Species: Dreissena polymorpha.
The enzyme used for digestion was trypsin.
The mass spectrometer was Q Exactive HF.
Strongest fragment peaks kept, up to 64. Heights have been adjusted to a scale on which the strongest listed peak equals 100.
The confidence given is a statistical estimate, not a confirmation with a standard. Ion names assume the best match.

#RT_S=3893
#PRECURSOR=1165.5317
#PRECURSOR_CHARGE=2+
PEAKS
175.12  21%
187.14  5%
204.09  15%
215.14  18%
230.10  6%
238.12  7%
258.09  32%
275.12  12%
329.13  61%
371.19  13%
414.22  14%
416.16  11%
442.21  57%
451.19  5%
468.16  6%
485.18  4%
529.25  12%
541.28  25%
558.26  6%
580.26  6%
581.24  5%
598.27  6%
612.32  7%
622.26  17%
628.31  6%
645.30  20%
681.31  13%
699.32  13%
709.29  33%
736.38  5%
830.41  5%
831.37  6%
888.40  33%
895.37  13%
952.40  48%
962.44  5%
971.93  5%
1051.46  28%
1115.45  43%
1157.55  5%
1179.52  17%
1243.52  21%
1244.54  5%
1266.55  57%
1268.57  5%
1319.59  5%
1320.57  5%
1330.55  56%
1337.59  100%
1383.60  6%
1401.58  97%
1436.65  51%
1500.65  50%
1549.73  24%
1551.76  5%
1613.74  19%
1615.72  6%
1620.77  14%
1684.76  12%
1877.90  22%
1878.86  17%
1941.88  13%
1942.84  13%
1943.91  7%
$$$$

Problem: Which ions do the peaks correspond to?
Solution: y1 +R 175.12, y3 +M[Oxidation]E 451.19, y5 +GN 622.26, y6 +S 709.29, y7 +W 895.37, y8 +G 952.40, y9 +Y 1115.45, y10 +Q 1243.52, y11 +S 1330.55, y12 +A 1401.58, y13 +V 1500.65, y14 +L 1613.74, y15 +A 1684.76, y17 +PC[Carbamidomethyl] 1941.88, b2 +LT 215.14, b8 830.41, y5-CH4SO 558.26, y6-CH4SO 645.30, y7-CH4SO 831.37, y8-CH4SO 888.40, y9-CH4SO 1051.46, y10-CH4SO 1179.52, y11-CH4SO 1266.55, y12-CH4SO 1337.59, y13-CH4SO 1436.65, y14-CH4SO 1549.73, y15-CH4SO 1620.77, y17-H2O++ 962.44, b4-H2O 371.19, b7-H2O 699.32, a2 187.14, internal PC[Carbamidomethyl]-CO 230.10, internal PC[Carbamidomethyl] 258.09, internal PC[Carbamidomethyl]A 329.13, internal SPC[Carbamidomethyl]A 416.16, internal PC[Carbamidomethyl]AL 442.21, internal PC[Carbamidomethyl]ALV 541.28, internal PC[Carbamidomethyl]ALVA 612.32

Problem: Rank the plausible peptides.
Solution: LTSSPC[Carbamidomethyl]ALVASQYGWSGNM[Oxidation]ER
Certainty: 0.99
Competing matches: -

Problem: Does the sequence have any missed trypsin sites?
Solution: No site was missed.

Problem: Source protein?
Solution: Histidine kinase/HSP90-like ATPase domain-containing protein (DPMN_005153, A0A9D4MS56), residues 640 to 660.

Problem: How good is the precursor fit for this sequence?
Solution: That is an error of +0.9 ppm, since the calculated m/z is 1165.5306.

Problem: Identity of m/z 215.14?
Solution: It is b2 at m/z 215.14: the first 2 residues (LT), charge 1+.